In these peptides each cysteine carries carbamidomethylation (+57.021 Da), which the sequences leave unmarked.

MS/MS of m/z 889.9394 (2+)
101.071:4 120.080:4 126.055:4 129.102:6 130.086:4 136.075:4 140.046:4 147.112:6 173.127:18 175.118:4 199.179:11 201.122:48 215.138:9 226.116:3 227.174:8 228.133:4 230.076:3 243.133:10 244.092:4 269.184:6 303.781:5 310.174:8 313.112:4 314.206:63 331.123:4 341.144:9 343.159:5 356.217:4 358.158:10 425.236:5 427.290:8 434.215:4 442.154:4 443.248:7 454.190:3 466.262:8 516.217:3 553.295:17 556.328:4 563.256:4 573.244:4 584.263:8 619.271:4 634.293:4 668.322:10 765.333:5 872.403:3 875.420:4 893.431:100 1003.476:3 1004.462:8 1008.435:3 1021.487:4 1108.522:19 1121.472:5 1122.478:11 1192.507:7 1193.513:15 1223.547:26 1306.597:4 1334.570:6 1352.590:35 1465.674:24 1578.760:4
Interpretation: SLIIEDSQPQDSGVYK (99%)
Modified residues: none
Molecular formula: C77H123N19O29
Calculated monoisotopic mass: 1777.8734 Da
Precursor error: -5.1 ppm
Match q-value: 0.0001
Protein match: Titin-like isoform X3 (LOC116288075, A0A6P8HDK5)
Cleavage: one end was not made by the enzyme
Stretches of unproven order: S1-L2, P9-Q10, G13-V14
Explained peaks: {"147.11": "y1", "310.17": "y2", "466.26": "y4", "553.30": "y5", "668.32": "y6", "893.43": "y8", "1021.49": "y9", "1108.52": "y10", "1223.55": "y11", "1352.59": "y12", "1465.67": "y13", "1578.76": "y14", "201.12": "b2", "314.21": "b3", "427.29": "b4", "556.33": "b5", "129.10": "y1-H2O", "130.09": "y1-NH3", "875.42": "y8-H2O", "1003.48": "y9-H2O", "1004.46": "y9-NH3", "1334.57": "y12-H2O", "173.13": "a2", "199.18": "internal-LI-CO", "215.14": "internal-IE-CO", "226.12": "internal-QP", "227.17": "internal-LI", "243.13": "internal-IE", "244.09": "internal-QD", "313.11": "internal-DSQ-H2O", "331.12": "internal-DSQ", "341.14": "internal-PQD", "356.22": "internal-IIE", "358.16": "internal-IED", "584.26": "internal-PQDSGV", "101.07": "imm(Q)", "136.08": "imm(Y)"}

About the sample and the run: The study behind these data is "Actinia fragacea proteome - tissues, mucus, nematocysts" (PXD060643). The sample was taken from Actinia fragacea. Conditions of this sample: extract: SDT buffer protein extract, trypsin digest. Digestion protease: trypsin. Peptides were fragmented with HCD and the spectra were recorded on Q Exactive HF.